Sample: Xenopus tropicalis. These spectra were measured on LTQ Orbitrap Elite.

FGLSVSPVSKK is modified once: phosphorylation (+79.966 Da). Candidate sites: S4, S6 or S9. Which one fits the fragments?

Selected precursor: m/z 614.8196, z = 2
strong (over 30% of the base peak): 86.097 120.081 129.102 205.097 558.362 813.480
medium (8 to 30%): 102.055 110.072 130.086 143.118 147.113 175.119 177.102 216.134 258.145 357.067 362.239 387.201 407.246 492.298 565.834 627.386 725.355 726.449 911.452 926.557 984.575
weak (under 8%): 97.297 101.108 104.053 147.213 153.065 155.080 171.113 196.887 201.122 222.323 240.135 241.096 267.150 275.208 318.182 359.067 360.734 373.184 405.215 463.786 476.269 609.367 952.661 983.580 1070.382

The residue carrying it is S6: FGLSVS[Phospho]PVSKK. Supporting ion data: b4 at 405.215 and y6 at 725.355. Fit: S6, not S4. S6 accounts for y3 at 362.239 and y5 at 558.362, which S9 cannot do.

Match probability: 0.99
Peak labels: 86.097 (Imm-L/I) | 101.108 (Imm-K) | 120.081 (Imm-F) | 129.102 (y1-H2O) | 130.086 (y1-NH3) | 143.118 (int(GL-CO)) | 147.113 (y1) | 171.113 (int(GL)) | 177.102 (a2) | 201.122 (int(LS)) | 205.097 (b2) | 216.134 (int(SK)) | 240.135 (int(GLS-H2O)) | 258.145 (int(GLS)) | 275.208 (y2) | 318.182 (b3) | 362.239 (y3) | 387.201 (b4-H2O) | 405.215 (b4) | 407.246 (y8-H3PO4^2+) | 463.786 (y9-H3PO4^2+) | 492.298 (y10-H3PO4^2+) | 558.362 (y5) | 565.834 (prec-H3PO4^2+) | 627.386 (y6-H3PO4) | 725.355 (y6) | 726.449 (y7-H3PO4) | 813.480 (y8-H3PO4) | 911.452 (y8) | 926.557 (y9-H3PO4) | 983.580 (y10-H3PO4)